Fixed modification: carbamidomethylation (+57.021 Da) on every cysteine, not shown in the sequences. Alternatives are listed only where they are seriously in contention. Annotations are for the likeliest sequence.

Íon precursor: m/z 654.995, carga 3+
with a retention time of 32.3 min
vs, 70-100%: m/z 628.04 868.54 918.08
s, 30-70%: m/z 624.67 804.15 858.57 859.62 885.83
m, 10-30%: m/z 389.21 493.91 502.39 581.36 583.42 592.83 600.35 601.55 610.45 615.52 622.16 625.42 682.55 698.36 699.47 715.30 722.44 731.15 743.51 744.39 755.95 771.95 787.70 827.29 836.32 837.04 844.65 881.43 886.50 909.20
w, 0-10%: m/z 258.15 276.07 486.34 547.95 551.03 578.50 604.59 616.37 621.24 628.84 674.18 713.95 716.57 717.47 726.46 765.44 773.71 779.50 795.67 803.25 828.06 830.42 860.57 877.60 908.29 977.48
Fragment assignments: 276.07 [y2], 389.21 [y3], 502.39 [y4], 615.52 [y5], 743.51 [y6], 858.57 [y7], 493.91 [y8++], 624.67 [y10++], 682.55 [y11++], 804.15 [y13++], 868.54 [y14++], 918.08 [y15++], 600.35 [b5], 715.30 [b6], 977.48 [b8], 844.65 [b14++], 258.15 [y2-H2O], 726.46 [y6-NH3], 859.62 [y14-H2O++], 583.42 [b5-NH3], 698.36 [b6-NH3], 722.44 [b12-H2O++], 909.20 [b15++ or y15-H2O++]
ID: KVENEDM[+15.9949]N[+0.9840]KDQILLEK
Confidence: 90%
Other contenders: -
Modifications: oxidation on M7 and deamidation on N8; Calculated mass: 1961.9616 Da; Explained intensity: 49%; Bond coverage: 12 of 15; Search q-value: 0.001; Stretches of unproven order: N4-E5, M7-N8, E15-K16

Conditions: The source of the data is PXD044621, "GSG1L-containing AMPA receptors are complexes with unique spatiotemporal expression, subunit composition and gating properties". The sample was prepared from Rattus norvegicus. Recorded for this sample: material: brain membranes; extract: affinity purified protein complexes, in-gel tryptic digest. Protease used: trypsin. Instrument | LTQ Orbitrap Elite. Fragment masses are of low resolution, good to about 0.5 m/z.